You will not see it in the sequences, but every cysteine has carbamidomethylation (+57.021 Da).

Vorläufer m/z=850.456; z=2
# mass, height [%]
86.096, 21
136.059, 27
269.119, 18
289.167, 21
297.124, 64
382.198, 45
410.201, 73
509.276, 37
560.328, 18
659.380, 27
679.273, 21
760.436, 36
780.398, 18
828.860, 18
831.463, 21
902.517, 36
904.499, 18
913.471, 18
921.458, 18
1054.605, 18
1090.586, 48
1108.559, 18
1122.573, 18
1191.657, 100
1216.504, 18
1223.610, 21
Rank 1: (pyro)-QGGALVTSTAATVTGINR
Chance of being right: 0.99
Not ruled out: none found
Calculated mass: 1698.8901 Da | Species: Escherichia coli | Order not shown by the fragments: Q1-A4, S8-T9, T14-I16, N17-R18
Annotation: [(86.096, "immonium L/I"), (289.167, "y2"), (297.124, "b4"), (410.201, "b5"), (509.276, "b6"), (560.328, "y5"), (659.380, "y6"), (760.436, "y7"), (780.398, "b9-H2O"), (831.463, "y8"), (902.517, "y9"), (1090.586, "y11"), (1122.573, "b13-H2O"), (1191.657, "y12"), (1223.610, "b14-H2O")]

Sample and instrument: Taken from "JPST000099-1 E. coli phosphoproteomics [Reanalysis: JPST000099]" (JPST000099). Sample organism: Escherichia coli. Recorded for this sample: extract: phosphopeptide enrichment. Proteolysis was carried out with trypsin. Instrument used: TripleTOF 5600.